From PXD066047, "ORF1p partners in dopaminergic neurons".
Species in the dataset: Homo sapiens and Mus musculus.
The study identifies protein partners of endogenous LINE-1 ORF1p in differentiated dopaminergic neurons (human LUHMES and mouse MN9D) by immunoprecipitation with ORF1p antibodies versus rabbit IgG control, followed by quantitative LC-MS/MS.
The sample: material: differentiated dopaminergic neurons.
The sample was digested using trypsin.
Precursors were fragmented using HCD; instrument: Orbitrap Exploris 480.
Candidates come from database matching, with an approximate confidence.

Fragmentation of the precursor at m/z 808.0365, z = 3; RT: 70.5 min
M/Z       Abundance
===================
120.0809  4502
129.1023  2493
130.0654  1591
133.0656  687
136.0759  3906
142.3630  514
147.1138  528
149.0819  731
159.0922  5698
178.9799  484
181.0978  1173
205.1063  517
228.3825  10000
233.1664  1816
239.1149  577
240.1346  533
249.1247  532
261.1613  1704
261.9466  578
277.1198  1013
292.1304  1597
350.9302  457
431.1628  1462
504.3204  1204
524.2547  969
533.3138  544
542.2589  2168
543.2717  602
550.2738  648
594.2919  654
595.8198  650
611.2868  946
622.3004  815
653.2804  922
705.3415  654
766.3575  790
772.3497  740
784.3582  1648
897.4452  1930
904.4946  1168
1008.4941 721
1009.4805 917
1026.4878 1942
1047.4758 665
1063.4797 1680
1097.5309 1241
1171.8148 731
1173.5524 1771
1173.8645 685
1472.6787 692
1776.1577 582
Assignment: YQKLGDEDNWFEINQHTGDL
Assignment confidence: 90%
Modifications: none | Chemical formula: C107H152N28O37 | Error: +0.1 ppm | Bonds covered: 8 of 19 | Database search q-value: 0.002 | Neutral mass: 2421.088 Da
Peak identities: y5 542.2589, y7 +NQ 784.3582, y8 +I 897.4452, y9 +E 1026.4878, y10 +F 1173.5524, b2 +YQ 292.1304, b4 +KL 533.3138, b9 1063.4797, y5-H2O 524.2547, y7-H2O 766.3575, internal HT 239.1149, internal FE-CO 249.1247, internal FE 277.1198, Imm-F 120.0809, Imm-Y 136.0759, Imm-W 159.0922